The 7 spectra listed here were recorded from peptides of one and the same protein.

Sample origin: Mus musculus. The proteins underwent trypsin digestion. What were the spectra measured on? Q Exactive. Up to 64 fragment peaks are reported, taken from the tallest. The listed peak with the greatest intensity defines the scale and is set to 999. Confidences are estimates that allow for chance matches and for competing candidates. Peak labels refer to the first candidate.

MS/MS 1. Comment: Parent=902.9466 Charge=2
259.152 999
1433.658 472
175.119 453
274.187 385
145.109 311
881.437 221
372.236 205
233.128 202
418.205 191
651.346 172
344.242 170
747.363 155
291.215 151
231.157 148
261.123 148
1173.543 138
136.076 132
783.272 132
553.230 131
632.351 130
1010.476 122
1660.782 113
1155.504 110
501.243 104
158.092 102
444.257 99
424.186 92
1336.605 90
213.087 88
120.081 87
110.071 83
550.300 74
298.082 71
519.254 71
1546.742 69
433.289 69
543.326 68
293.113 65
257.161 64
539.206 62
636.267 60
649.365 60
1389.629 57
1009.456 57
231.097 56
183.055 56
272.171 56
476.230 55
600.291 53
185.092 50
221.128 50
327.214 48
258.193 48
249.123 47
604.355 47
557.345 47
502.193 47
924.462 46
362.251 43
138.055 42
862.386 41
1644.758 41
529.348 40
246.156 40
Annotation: 175.119 [y1]; 274.187 [y2]; 550.300 [y4]; 651.346 [y5]; 881.437 [y7]; 1010.476 [y8]; 1173.543 [y9]; 1336.605 [y10]; 1433.658 [y11]; 1546.742 [y12]; 259.152 [b1]; 372.236 [b2]; 632.351 [b4]; 924.462 [b6]; 158.092 [y1-NH3]; 257.161 [y2-NH3]; 231.157 [a1]; 344.242 [a2]; 604.355 [a4]; 213.087 [int ET-H2O]; 221.128 [int TF-CO]; 231.097 [int ET]; 233.128 [int PY-CO]; 249.123 [int TF]; 261.123 [int PY]; 293.113 [int YE]; 424.186 [int PYY]; 553.230 [int PYYE]; 120.081 [imm. F]; 136.076 [imm. Y]; 145.109 [tag ion]
Candidates: {"[iTRAQ4plex]-NLPYYETETFEVR": "confident"}

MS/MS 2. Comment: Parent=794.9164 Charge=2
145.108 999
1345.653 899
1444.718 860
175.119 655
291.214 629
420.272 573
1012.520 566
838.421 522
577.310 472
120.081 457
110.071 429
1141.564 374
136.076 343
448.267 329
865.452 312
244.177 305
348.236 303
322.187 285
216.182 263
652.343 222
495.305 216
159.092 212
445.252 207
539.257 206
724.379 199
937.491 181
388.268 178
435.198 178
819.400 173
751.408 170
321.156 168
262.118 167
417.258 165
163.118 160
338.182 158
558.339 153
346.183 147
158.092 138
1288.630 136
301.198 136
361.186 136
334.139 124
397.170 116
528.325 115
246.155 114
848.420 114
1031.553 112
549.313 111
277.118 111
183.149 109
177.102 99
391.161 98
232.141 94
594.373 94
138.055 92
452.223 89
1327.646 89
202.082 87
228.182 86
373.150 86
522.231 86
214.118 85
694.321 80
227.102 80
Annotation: 175.119 [y1]; 338.182 [y2]; 452.223 [y3]; 539.257 [y4]; 652.343 [y5]; 751.408 [y6]; 865.452 [y7]; 1012.520 [y8]; 1141.564 [y9]; 1288.630 [y10]; 1345.653 [y11]; 244.177 [b1]; 301.198 [b2]; 448.267 [b3]; 577.310 [b4]; 724.379 [b5]; 838.421 [b6]; 937.491 [b7]; 158.092 [y1-NH3]; 321.156 [y2-NH3]; 435.198 [y3-NH3]; 522.231 [y4-NH3]; 848.420 [y7-NH3]; 1327.646 [y11-H2O]; 216.182 [a1]; 420.272 [a3]; 549.313 [a4]; 202.082 [int SN]; 214.118 [int NV]; 262.118 [int FN]; 277.118 [int FE]; 334.139 [int GFE]; 361.186 [int FNV]; 373.150 [int EFN-H2O]; 391.161 [int EFN]; 120.081 [imm. F]; 136.076 [imm. Y]; 145.108 [tag ion]
Candidates: {"[iTRAQ4plex]-VGFEFNVLSNYR": "confident"}

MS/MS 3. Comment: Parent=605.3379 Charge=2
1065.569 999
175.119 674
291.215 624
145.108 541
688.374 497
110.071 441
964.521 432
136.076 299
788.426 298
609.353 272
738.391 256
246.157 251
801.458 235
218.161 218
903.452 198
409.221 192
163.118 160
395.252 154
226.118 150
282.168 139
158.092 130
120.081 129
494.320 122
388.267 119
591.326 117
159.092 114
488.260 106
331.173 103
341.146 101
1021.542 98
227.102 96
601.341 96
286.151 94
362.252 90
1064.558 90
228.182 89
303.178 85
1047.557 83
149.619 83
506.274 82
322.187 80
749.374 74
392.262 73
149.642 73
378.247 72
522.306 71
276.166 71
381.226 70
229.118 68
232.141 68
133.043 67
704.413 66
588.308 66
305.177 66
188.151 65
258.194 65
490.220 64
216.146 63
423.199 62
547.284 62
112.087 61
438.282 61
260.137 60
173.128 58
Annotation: 175.119 [y1]; 303.178 [y2]; 488.260 [y4]; 601.341 [y5]; 688.374 [y6]; 801.458 [y7]; 964.521 [y8]; 246.157 [b1]; 409.221 [b2]; 522.306 [b3]; 158.092 [y1-NH3]; 286.151 [y2-NH3]; 591.326 [b4-H2O]; 704.413 [b5-H2O]; 218.161 [a1]; 381.226 [a2]; 112.087 [imm. R-NH3]; 136.076 [imm. Y]; 145.108 [tag ion]
Candidates: {"[iTRAQ4plex]-TYISLANQR": "confident"}

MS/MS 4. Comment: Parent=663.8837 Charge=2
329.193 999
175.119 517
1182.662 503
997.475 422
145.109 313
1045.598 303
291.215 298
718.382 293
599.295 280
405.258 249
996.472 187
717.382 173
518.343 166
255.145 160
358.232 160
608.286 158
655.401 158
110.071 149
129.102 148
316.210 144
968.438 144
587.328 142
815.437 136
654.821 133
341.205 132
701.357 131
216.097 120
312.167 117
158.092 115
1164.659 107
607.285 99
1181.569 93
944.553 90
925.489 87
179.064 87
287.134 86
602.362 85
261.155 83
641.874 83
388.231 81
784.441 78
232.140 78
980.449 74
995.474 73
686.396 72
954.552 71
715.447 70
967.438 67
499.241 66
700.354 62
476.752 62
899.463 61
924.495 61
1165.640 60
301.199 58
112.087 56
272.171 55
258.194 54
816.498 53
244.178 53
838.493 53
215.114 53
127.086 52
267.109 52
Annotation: 175.119 [y1]; 602.362 [y5]; 715.447 [y6]; 358.232 [y6(2+)]; 816.498 [y7]; 944.553 [y8]; 1045.598 [y9]; 838.493 [b6]; 158.092 [y1-NH3]; 110.071 [imm. H]; 112.087 [imm. R-NH3]; 145.109 [tag ion]
Candidates: {"[iTRAQ4plex]-HTQTILLSNR": "confident"}

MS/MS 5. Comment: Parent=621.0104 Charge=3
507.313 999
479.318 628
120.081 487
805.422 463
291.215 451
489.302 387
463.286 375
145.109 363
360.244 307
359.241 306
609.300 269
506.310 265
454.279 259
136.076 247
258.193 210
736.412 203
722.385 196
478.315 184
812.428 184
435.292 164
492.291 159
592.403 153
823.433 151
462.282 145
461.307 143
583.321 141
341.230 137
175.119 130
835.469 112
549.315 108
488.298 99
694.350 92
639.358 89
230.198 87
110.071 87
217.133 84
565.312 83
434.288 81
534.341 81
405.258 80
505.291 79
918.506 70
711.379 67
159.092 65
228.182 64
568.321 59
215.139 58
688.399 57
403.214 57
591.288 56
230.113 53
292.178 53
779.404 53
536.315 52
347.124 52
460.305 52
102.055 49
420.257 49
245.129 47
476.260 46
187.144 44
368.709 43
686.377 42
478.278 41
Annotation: 291.215 [y1]; 454.279 [y2]; 583.321 [y3]; 711.379 [y4]; 812.428 [y5]; 292.178 [b1]; 609.300 [b4]; 722.385 [b5]; 823.433 [b6]; 565.312 [y3-H2O]; 694.350 [y4-NH3]; 591.288 [b4-H2O]; 805.422 [b6-H2O]; 918.506 [b7-H2O]; 102.055 [imm. E]; 120.081 [imm. F]; 136.076 [imm. Y]; 145.109 [tag ion]
Candidates: {"[iTRAQ4plex]-FTSELTLITQEYK[iTRAQ4plex]": "confident"}

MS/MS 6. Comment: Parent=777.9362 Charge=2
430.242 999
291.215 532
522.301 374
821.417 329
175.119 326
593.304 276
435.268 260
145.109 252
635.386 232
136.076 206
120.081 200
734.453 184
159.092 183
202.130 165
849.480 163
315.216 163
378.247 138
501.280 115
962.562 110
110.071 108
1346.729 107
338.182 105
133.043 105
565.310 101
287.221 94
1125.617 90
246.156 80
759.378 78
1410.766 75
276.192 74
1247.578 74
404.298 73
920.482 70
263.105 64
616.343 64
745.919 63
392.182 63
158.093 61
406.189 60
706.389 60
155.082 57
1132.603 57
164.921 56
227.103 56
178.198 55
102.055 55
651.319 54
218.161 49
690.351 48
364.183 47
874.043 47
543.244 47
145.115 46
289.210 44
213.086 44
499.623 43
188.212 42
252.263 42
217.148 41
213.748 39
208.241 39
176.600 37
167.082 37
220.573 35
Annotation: 291.215 [y1]; 378.247 [y2]; 435.268 [y3]; 522.301 [y4]; 635.386 [y5]; 734.453 [y6]; 849.480 [y7]; 962.562 [y8]; 1125.617 [y9]; 202.130 [b1]; 315.216 [b2]; 430.242 [b3]; 593.304 [b4]; 706.389 [b5]; 821.417 [b6]; 920.482 [b7]; 287.221 [a2]; 565.310 [a4]; 392.182 [int LDY]; 136.076 [imm. Y]; 145.109 [tag ion]
Candidates: {"[iTRAQ4plex]-GLDYIDVLSGSK[iTRAQ4plex]": "confident"}

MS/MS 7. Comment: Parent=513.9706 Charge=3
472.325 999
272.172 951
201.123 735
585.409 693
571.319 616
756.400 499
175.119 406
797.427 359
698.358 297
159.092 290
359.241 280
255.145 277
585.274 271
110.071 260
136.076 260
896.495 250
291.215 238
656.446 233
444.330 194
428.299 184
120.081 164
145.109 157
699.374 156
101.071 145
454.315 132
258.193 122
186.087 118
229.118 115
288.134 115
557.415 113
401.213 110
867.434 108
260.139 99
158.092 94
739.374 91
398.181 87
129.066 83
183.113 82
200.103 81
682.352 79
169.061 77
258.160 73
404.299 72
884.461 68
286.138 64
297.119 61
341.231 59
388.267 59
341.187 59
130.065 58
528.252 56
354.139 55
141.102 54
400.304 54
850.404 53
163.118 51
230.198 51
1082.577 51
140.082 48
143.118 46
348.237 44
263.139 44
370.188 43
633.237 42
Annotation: 175.119 [y1]; 272.172 [y2]; 401.213 [y3]; 571.319 [y5]; 699.374 [y6]; 756.400 [y7]; 884.461 [y8]; 258.193 [b1]; 359.241 [b2]; 472.325 [b3]; 585.409 [b4]; 656.446 [b5]; 158.092 [y1-NH3]; 255.145 [y2-NH3]; 682.352 [y6-NH3]; 341.187 [y6-H2O(2+)]; 739.374 [y7-NH3]; 370.188 [y7-NH3(2+)]; 867.434 [y8-NH3]; 341.231 [b2-H2O]; 454.315 [b3-H2O]; 230.198 [a1]; 444.330 [a3]; 557.415 [a4]; 186.087 [int QG]; 200.103 [int AQ]; 101.071 [imm. Q]; 145.109 [tag ion]
Candidates: {"[iTRAQ4plex]-LTLLAQGQGLEPR": "confident"}

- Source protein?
  Hydrocephalus-inducing protein (Hydin, Q80W93).